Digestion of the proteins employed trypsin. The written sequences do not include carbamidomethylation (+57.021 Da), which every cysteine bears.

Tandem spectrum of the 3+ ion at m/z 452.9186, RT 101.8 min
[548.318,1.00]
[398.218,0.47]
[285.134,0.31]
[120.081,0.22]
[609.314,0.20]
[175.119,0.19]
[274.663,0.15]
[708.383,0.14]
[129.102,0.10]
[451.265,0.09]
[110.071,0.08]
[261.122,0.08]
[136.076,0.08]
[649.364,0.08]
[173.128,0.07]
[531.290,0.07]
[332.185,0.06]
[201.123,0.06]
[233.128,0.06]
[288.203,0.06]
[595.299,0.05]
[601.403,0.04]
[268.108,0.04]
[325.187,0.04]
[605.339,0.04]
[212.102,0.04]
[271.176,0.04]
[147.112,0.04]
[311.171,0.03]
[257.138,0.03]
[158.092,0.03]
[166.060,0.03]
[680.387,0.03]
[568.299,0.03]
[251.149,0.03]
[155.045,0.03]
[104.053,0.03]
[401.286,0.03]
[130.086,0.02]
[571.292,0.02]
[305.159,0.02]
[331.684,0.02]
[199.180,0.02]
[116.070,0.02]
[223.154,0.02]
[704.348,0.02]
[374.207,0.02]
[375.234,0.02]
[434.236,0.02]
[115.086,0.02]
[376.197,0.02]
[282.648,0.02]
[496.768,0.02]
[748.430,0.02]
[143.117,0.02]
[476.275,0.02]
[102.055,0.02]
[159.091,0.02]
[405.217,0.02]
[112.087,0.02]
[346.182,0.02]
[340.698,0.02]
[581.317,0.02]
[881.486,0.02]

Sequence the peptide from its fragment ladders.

The precursor's neutral mass is 1355.734 Da, given m/z 452.9186 and charge 3+.

With water plus a proton (19.018) as the starting point, the y ladder from the C-terminus reads:
y1 175.119: +156.101 = R
y2 288.203: +113.084 = L/I
y3 451.265: +163.062 = Y
y4 548.318: +97.053 = P
y5 649.364: +101.046 = T
y6 748.430: +99.066 = V
Intact peptide (MH+) less the final y ion: 608.31 = a stretch that the mass alone does not identify

b ladder (N-terminus first), start = proton (1.007):
b2 285.134: +284.127 = a gap that could be F + H
b3 398.218: +113.084 = L/I
b5 609.314: +211.096 = a gap that could be N + P
b6 708.383: +99.069 = V

Sequence with mass gaps: [gap 284.127]L[gap 211.096]VTPYLR. Read L as L or I.

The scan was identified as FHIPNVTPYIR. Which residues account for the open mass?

284.127: FH, 284.127 by calculation
211.096: PN, 211.096 by calculation
Whole peptide: calculated 1355.735 Da, measured 1355.734.

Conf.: 99%
Peak labels: 175.119: y(1), 288.203: y(2), 451.265: y(3), 548.318: y(4), 274.663: y(4)++, 649.364: y(5), 325.187: y(5)++, 748.430: y(6), 605.339: y(10)++, 285.134: b(2), 398.218: b(3), 609.314: b(5), 305.159: b(5)++, 708.383: b(6), 405.217: b(7)++, 158.092: y(1)-NH3, 271.176: y(2)-NH3, 434.236: y(3)-NH3, 531.290: y(4)-NH3, 346.182: b(6)-NH3++, 257.138: a(2), 581.317: a(5), 680.387: a(6), 173.128: VT-CO internal, 201.123: VT internal, 212.102: PN internal, 223.154: HI-CO internal, 233.128: PY-CO internal, 251.149: HI internal, 261.122: PY internal, 311.171: PNV internal, 374.207: PYI internal, 110.071: imm. H, 112.087: imm. R-NH3, 120.081: imm. F, 136.076: imm. Y